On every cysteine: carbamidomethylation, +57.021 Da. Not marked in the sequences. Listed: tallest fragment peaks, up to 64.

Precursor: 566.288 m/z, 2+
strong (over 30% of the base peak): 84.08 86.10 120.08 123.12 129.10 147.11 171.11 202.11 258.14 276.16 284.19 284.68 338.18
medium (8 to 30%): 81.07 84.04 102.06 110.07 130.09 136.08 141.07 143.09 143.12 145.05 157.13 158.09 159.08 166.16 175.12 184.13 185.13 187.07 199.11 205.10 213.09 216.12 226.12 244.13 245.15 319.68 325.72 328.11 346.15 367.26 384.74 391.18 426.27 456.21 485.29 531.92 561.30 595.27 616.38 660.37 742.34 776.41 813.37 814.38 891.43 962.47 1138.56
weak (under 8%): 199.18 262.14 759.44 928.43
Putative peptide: ADGEVVWLDK
Estimated confidence: very likely
Mods: none
Chemical formula: C51H78N12O17
Protein: Uncharacterized protein (Esi_0008_0060, D7G6W6)
Protein positions: 207-216
Observed mass: 1130.561 Da
Interpreted peaks:
E-18 immonium 84.04
K-17 immonium 84.08
L/I immonium 86.10
E immonium 102.06
y1-18 129.10
y1-17 130.09
y1 147.11
a2 159.08
b2 187.07
y2-18 244.13
y2 262.14
y4 561.30
y5 660.37
y6 759.44
Another precursor seems to contribute: TPDDKPLNAFGFDEK [z=3] - b2 199.11, y2 276.16, y3 391.18, y5 595.27, y6 742.34, y7 813.37

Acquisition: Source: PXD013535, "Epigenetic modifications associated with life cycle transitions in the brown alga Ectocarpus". The sample under study is from Ectocarpus siliculosus. Sample conditions: strain: Ec32; material: histones from isolated nuclei; extract: acid-extracted histones, SDS-PAGE gel band, protease digest. The peptides come from proteins digested with trypsin. Data were collected with HCD fragmentation on Q Exactive HF-X.